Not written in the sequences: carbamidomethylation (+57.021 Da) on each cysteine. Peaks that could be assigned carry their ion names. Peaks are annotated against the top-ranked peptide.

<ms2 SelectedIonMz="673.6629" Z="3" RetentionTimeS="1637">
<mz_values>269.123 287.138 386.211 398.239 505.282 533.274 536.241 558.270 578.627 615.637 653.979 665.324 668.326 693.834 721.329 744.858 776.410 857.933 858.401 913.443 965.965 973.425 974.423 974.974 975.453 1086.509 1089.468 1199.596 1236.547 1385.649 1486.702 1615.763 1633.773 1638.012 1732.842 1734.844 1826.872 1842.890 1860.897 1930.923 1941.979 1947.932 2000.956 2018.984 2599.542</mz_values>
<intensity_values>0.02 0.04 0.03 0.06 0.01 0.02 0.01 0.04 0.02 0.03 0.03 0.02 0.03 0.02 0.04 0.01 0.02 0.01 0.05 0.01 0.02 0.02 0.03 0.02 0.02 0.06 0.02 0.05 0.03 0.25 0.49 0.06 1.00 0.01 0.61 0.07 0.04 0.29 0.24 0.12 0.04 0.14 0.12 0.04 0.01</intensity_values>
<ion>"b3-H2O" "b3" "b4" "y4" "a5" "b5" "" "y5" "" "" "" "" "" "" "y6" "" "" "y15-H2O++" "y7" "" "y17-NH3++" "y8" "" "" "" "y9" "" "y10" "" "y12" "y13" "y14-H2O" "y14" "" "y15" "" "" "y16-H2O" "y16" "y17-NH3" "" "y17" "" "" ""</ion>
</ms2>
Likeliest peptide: ASQVFTGEIIDHYCPPGK
Probability correct: 99%
Molecular formula: C90H135N23O28S
Calculated monoisotopic mass: 2017.9568 Da
Intensity explained: 85%
Backbone bonds with an ion: 13 of 17
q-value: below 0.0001

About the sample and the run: Sampled organism(s): Phytophthora nicotianae. Conditions of this sample: material: zoospore flagella membrane fraction; time: zoospore stage; medium: V8 liquid medium, then 2% water agar for 7 days, zoospores released in water; extract: membrane-enriched (Mem-PER), SDS-PAGE gel band in-gel tryptic digest. Digestion: trypsin. Acquired on timsTOF Pro.